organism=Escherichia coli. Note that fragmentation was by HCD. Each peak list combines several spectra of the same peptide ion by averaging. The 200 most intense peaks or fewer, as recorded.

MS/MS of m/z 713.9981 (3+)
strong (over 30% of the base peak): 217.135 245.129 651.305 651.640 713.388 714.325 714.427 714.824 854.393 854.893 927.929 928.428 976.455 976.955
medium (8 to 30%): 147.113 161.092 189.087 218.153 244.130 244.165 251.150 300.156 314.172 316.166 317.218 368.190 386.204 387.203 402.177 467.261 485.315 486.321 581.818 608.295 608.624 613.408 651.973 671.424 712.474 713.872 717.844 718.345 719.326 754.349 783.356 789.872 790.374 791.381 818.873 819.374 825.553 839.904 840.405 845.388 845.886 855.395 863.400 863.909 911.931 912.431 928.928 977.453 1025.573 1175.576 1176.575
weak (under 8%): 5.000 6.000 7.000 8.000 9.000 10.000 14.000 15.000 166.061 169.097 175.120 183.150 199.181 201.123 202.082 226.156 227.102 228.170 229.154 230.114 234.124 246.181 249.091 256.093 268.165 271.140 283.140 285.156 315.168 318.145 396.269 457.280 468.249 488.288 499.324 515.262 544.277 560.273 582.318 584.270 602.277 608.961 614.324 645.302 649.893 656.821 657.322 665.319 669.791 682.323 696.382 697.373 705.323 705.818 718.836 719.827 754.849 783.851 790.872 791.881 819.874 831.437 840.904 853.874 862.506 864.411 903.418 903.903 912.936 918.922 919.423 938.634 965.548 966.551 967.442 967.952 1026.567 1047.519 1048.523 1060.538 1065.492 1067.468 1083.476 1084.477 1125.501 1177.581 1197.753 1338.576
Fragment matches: y1 147.113, a2 161.092, b2 189.087, y2-H2O 228.170, y2-NH3 229.154, y2 246.181, internal-AAQ 271.140, internal-PFA 316.166, y3 317.218, internal-PFAA 387.203, internal-PFAAQ 515.262, internal-PFAAQV 614.324, y16³⁺ 651.305, y16³⁺ isotope 651.640, y16³⁺ 2nd isotope 651.973, y10²⁺ 669.791, y11²⁺ 719.326, y11²⁺ isotope 719.827, y12²⁺ 783.356, y12²⁺ isotope 783.851, y13²⁺ 818.873, y13²⁺ isotope 819.374, y13²⁺ 2nd isotope 819.874, y14-H2O²⁺ 845.388, y14-H2O²⁺ isotope 845.886, y14²⁺ 854.393, y14²⁺ isotope 854.893, y14²⁺ 2nd isotope 855.395, y15-H2O²⁺ 918.922, y15-H2O²⁺ isotope 919.423, y15²⁺ 927.929, y15²⁺ isotope 928.428, y15²⁺ 2nd isotope 928.928, y16-H2O²⁺ 967.442, y16-H2O²⁺ isotope 967.952, y16²⁺ 976.455, y16²⁺ isotope 976.955, y16²⁺ 2nd isotope 977.453, y7 1067.468, y10 1338.576
First choice: STPFAAQVAAERC[+305.0682]ADAVK (prob. 0.99)
Molecular formula: C88H142N26O32S2
Theoretical neutral mass: 2138.9725 Da
Residues the ladder does not order: S1-T2, A9-E11, R12-D15